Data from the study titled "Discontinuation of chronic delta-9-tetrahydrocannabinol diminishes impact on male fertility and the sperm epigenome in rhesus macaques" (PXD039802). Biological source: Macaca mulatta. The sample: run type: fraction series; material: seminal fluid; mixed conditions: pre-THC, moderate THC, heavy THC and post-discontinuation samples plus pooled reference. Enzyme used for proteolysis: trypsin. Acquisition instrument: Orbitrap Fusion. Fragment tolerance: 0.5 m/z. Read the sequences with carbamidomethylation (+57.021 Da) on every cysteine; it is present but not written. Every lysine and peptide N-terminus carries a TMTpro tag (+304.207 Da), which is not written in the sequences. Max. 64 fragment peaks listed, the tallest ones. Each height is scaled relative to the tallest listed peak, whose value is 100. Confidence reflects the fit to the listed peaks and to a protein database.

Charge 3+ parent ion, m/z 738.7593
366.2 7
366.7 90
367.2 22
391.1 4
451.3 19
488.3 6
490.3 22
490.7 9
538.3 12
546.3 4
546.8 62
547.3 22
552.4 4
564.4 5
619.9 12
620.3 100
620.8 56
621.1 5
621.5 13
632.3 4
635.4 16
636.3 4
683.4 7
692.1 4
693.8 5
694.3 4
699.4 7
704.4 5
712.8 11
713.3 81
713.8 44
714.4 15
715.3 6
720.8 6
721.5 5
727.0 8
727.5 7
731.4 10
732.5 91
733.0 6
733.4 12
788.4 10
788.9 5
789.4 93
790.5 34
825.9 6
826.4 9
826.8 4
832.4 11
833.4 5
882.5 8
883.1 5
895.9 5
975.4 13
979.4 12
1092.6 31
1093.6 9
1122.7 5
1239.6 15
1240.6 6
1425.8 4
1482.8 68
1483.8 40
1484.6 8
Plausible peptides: {"TPETVFIFWGPPSK": 0.99}
Modified residues: only the fixed ones | Taxon: Macaca mulatta | Order taken from the database: T1-E3, T4-V5
Labelled peaks:
- 620.3: b8^2
- 789.4: y5
- 732.5: y4
- 366.7: y4^2
- 713.3: b9^2
- 1482.8: b10
- 546.8: b7^2
- 1483.8: b10 isotope
- 1092.6: b7
- 490.3: b6^2
- 451.3: y1
- 635.4: y3
- 1239.6: b8
- 975.4: y6
- 538.3: y2
- 979.4: b6
- 832.4: b5
- 1093.6: b7 isotope
- 882.5: b13^2
- 1240.6: b8 isotope
- 488.3: y6^2
- 704.4: b9-H2O^2
- 833.4: b5 isotope
- 1122.7: y7
- 1425.8: b9
- 632.3: b3
- 636.3: y3 isotope
- 692.1: y9^2